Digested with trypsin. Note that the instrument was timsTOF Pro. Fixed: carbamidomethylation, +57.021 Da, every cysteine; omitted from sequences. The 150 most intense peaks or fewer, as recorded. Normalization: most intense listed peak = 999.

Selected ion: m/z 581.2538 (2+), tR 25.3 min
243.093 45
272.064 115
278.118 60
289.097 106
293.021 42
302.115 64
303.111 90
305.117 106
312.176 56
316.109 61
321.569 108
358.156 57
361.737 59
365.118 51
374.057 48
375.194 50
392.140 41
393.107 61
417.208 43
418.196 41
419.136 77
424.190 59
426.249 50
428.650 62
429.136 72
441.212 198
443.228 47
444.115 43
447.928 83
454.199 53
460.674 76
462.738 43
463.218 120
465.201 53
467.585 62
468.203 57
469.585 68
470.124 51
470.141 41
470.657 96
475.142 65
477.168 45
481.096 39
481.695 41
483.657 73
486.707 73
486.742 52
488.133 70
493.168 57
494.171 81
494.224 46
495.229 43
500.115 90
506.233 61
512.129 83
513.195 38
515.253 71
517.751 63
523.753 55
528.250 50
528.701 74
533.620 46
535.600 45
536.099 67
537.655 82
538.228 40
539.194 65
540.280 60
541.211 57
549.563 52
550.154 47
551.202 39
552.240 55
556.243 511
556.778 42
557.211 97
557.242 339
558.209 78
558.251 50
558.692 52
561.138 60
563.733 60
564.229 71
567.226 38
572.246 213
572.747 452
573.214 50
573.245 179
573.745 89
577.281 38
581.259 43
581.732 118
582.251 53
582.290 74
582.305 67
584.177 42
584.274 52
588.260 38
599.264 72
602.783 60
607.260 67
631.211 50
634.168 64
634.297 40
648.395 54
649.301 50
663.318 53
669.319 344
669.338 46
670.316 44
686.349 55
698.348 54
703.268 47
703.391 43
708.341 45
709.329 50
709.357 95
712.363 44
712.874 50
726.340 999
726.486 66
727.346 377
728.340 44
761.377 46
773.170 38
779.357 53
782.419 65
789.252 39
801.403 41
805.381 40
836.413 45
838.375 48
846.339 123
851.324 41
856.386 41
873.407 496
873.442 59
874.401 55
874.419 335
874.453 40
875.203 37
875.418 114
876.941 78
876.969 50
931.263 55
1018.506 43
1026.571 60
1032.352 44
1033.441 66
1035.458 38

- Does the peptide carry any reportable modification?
  No, there is none to report.

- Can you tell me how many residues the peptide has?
  Length: 9 residues.

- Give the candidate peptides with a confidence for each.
  QCFGLDEHR, high, 99%

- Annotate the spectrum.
  272.064 = b2-NH3 | 289.097 = b2 | 312.176 = y2 | 358.156 = internal LDE | 419.136 = b3-NH3 | 424.190 = y3-NH3 | 441.212 = y3 | 538.228 = y4-H2O | 556.243 = y4 | 557.242 = y4 iso1 | 558.251 = y4 iso2 | 572.246 = prec-H2O 2+ | 572.747 = prec-NH3 2+ | 573.245 = prec-NH3 2+ iso1 | 573.745 = prec-NH3 2+ iso2 | 588.260 = b5-H2O | 669.338 = y5 | 703.268 = b6-H2O | 708.341 = y6-H2O | 709.329 = y6-NH3 | 726.340 = y6 | 727.346 = y6 iso1 | 856.386 = y7-NH3 | 873.407 = y7 | 1033.441 = y8

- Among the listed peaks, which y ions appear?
  y2, y3, y4, y5, y6, y7 and y8.